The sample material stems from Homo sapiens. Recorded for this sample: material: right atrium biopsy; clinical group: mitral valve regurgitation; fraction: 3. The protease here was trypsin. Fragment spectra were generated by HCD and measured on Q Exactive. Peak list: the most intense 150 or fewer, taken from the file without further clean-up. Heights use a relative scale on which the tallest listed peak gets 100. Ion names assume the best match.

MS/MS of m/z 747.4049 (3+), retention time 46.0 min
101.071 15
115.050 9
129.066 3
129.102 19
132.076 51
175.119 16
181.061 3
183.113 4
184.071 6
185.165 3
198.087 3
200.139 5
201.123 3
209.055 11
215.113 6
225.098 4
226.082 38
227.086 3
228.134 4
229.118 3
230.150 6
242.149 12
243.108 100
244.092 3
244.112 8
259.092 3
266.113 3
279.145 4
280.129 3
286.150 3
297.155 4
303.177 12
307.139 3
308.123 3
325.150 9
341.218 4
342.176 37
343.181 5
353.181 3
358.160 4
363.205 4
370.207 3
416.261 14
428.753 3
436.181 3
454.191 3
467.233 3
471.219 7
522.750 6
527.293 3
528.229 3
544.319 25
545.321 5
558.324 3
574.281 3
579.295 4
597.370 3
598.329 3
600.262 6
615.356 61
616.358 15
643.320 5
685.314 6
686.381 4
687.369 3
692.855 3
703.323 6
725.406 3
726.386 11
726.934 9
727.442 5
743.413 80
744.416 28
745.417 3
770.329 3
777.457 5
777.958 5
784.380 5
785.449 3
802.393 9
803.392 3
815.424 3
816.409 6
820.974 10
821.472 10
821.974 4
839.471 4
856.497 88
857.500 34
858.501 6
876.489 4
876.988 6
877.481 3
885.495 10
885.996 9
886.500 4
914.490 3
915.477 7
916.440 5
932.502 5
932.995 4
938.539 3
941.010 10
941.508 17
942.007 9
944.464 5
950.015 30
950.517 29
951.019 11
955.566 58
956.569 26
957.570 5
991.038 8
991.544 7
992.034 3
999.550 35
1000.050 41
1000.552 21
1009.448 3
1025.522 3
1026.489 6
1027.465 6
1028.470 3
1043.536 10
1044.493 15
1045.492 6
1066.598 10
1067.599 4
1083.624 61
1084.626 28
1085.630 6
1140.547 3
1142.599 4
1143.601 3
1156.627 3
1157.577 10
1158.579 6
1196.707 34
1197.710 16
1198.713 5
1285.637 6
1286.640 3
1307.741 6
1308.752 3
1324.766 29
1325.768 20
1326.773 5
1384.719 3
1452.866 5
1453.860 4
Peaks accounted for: 243.108 b2 | 856.497 y7 | 743.413 y6 | 615.356 y5 | 1083.624 y9 | 955.566 y8 | 1000.050 y17 2+ iso1 | 226.082 b2-NH3 | 342.176 b3 | 999.550 y17 2+ | 857.500 y7 iso1 | 1196.707 y10 | 950.015 y16 2+ | 1324.766 y11 | 950.517 y16 2+ iso1 | 744.416 y6 iso1 | 1084.626 y9 iso1 | 956.569 y8 iso1 | 544.319 y4 | 1000.552 y17 2+ iso2 | 1325.768 y11 iso1 | 941.508 y16-NH3 2+ | 1197.710 y10 iso1 | 175.119 y1 | 1044.493 b9 | 101.071 imm Q | 616.358 y5 iso1 | 416.261 y3 | 242.149 internal QI | 303.177 y2 | 951.019 y16 2+ iso2 | 726.386 y6-NH3 | 885.495 y15 2+ | 820.974 y14 2+ | 821.472 y14 2+ iso1 | 1157.577 b10 | 941.010 y16-H2O 2+ | 1066.598 y9-NH3 | 942.007 y16-NH3 2+ iso1 | 726.934 y12 2+ | 885.996 y15 2+ iso1 | 325.150 b3-NH3 | 244.112 b2 iso1 | 991.038 y17-NH3 2+ | 471.219 b4 | 991.544 y17-NH3 2+ iso1 | 522.750 b9 2+ | 1307.741 y11-NH3 | 1085.630 y9 iso2 | 1045.492 b9 iso1 | 876.988 y15-NH3 2+ | 1158.579 b10 iso1 | 858.501 y7 iso2 | 230.150 internal TK | 1285.637 b11 | 215.113 a2 | 600.262 b5 | 1027.465 b9-NH3 | 1026.489 b9-H2O | 643.320 b11 2+ | 727.442 y12 2+ iso1 | 957.570 y8 iso2 | 545.321 y4 iso1 | 1326.773 y11 iso2 | 916.440 b8 | 777.457 y13 2+ | 343.181 b3 iso1 | 777.958 y13 2+ iso1 | 1198.713 y10 iso2 | 200.139 internal QV-CO | 1452.866 y12 | 839.471 y7-NH3 | 1067.599 y9-NH3 iso1 | 341.218 internal IQV | 876.489 y15-H2O 2+ | 225.098 b2-H2O | 579.295 b10 2+ | 886.500 y15 2+ iso2 | 228.134 internal QV | 821.974 y14 2+ iso2 | 358.160 internal VEE | 1453.860 y12 iso1 | 229.118 internal VE | 286.150 y2-NH3 | 259.092 internal EE | 227.086 b2-NH3 iso1 | 1140.547 b10-NH3 | 1308.752 y11-NH3 iso1 | 692.855 b12 2+ | 370.207 internal QIQ | 1286.640 b11 iso1 | 938.539 y8-NH3 | 745.417 y6 iso2 | 454.191 b4-NH3 | 1028.470 b9-NH3 iso1 | 770.329 b7-H2O | 428.753 y7 2+ | 201.123 internal VE-CO | 527.293 y4-NH3 | 598.329 y5-NH3
Sequence: NQVEESTKQIQVLQAQLQR [0.99]
Modifications: none | Calculated mass: 2239.1921 Da | Matched intensity: 84% | Backbone bonds with an ion: 17 of 18 | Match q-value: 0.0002 | Observed mass: 2239.193 Da | Order not shown by the fragments: N1-Q2